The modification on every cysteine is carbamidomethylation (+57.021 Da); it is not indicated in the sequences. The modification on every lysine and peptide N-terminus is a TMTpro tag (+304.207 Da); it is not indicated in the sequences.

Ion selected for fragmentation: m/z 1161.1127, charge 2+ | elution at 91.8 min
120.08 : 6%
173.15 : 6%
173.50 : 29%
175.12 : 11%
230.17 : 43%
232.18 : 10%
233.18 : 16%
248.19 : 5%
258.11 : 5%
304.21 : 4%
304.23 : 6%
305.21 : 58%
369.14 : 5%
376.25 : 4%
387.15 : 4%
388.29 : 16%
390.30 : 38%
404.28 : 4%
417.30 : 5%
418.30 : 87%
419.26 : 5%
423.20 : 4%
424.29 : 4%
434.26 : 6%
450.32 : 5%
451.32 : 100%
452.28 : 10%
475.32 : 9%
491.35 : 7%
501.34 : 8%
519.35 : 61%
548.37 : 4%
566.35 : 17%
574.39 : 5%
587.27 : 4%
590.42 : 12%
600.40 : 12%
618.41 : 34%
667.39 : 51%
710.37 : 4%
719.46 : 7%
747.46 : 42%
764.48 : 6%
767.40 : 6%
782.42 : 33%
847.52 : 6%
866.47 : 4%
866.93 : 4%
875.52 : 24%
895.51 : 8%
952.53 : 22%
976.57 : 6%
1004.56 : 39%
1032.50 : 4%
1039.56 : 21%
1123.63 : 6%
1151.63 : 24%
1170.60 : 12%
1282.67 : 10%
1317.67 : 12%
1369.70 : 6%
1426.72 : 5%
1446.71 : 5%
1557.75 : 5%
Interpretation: LTVEQEFMSGIDTDK
P(correct): 99%
Molecular formula: C89[13C]14H167N19[15N]4O34S
Calculated monoisotopic mass: 2320.2118 Da
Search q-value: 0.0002
Protein's organism: Rattus norvegicus
Precursor neutral mass: 2320.211 Da
Fragment assignments:
451.32 y1
418.30 b1
519.35 b2
305.21 tag ion
667.39 y3
747.46 b4
1004.56 b6
390.30 a1
618.41 b3
782.42 y4
1151.63 b7
875.52 b5
952.53 y6
1039.56 y7
566.35 y2
1317.67 y9
590.42 a3
1170.60 y8
600.40 b3-H2O
1282.67 b8
501.34 b2-H2O
895.51 y5
491.35 a2
719.46 a4
976.57 a6
1123.63 a7
120.08 imm(F)
847.52 a5
1369.70 b9
258.11 int. EQ
1426.72 b10
1446.71 y10
369.14 int. EQE-H2O
1557.75 y11-NH3
387.15 int. EQE

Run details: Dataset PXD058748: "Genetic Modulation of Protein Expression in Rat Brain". The biological material was derived from Rattus norvegicus. Conditions of this sample: material: whole brain. Enzyme: trypsin. The instrument in this experiment was Orbitrap Fusion; ions were fragmented by HCD.